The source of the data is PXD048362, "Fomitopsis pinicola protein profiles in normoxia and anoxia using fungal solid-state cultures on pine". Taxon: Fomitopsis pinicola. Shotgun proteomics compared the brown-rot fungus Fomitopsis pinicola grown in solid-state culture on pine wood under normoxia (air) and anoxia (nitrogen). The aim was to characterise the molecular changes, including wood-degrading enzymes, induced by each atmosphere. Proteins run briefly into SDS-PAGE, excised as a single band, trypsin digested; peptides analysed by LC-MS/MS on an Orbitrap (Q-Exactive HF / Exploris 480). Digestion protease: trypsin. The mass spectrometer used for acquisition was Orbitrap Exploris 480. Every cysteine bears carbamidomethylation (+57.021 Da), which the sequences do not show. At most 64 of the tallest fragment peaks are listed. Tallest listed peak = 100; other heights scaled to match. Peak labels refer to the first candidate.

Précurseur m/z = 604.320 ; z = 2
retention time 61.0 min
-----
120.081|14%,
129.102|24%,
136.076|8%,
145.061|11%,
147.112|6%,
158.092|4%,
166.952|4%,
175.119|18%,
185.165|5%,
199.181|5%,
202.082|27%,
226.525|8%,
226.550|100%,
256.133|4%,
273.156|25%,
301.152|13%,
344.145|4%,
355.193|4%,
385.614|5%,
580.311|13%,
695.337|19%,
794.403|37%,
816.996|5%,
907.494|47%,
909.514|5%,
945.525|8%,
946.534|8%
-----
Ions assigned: 136.076 (Imm-Y) | 145.061 (b2+) | 158.092 (y1-NH3+) | 175.119 (y1+) | 202.082 (b3+) | 273.156 (a4+) | 301.152 (b4+) | 344.145 (int(VDE)) | 580.311 (y4+) | 695.337 (y5+) | 794.403 (y6+) | 907.494 (y7+)
Peptide call: SGGVLVDEYLR
Estimated probability: 99%
Alternatives: none
Mods: none
Molecular formula: C53H86N14O18
Monoisotopic mass: 1206.6245 Da
Backbone bonds with an ion: 7 of 10
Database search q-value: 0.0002
Protein: Rieske domain-containing protein (FOMPIDRAFT_1110795, S8ES04)
Protein positions: 395-405